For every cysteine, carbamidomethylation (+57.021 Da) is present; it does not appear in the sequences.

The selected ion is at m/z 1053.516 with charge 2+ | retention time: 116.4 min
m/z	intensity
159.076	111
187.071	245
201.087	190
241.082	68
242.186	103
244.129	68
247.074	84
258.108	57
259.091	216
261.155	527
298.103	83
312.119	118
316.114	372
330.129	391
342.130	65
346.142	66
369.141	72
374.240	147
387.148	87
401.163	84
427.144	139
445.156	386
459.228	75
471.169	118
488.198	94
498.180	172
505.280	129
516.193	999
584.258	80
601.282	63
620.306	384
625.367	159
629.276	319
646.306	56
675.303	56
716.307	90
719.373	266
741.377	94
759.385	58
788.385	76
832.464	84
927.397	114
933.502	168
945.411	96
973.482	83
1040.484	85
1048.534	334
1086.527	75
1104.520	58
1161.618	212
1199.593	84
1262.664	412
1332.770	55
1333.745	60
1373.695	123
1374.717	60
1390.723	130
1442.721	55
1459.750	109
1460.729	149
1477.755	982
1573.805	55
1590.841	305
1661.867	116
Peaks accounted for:
261.155 → y2
374.240 → y3
505.280 → y4
620.306 → y5
719.373 → y6
832.464 → y7
933.502 → y8
1048.534 → y9
1161.618 → y10
1262.664 → y11
1390.723 → y12
1477.755 → y13
1590.841 → y14
1661.867 → y15
187.071 → b2
316.114 → b3
445.156 → b4
516.193 → b5
629.276 → b6
716.307 → b7
945.411 → b9
244.129 → y2-NH3
1373.695 → y12-NH3
1459.750 → y13-H2O
1460.729 → y13-NH3
1573.805 → y14-NH3
298.103 → b3-H2O
427.144 → b4-H2O
498.180 → b5-H2O
927.397 → b9-H2O
1040.484 → b10-H2O
159.076 → a2
488.198 → a5
601.282 → a6
201.087 → internal AE
241.082 → internal EE-H2O
242.186 → internal IK
247.074 → internal DM
259.091 → internal EE
312.119 → internal AEE-H2O
330.129 → internal AEE
346.142 → internal VDM
401.163 → internal AEEA
459.228 → internal IVDM
Top hit: DAEEAISQTIDTIVDMIKN
Confidence: 99%
Close rivals: none found
Modified residues: none
Formula: C88H148N22O35S
Source protein: Collagen alpha-1(VI) chain (COL6A1, P12109)
Location: 223-241
Taxon: Homo sapiens
Neutral mass: 2105.017 Da
Residues whose order the peaks leave open: D1-A2, K18-N19

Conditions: The biological source of the sample is Homo sapiens. Sample conditions: material: lung tissue; clinical group: adjacent non-malignant lung tissue; method: nanoLC-MS/MS, Q Exactive Plus, data-dependent, label-free. For these spectra the fragmentation method was HCD.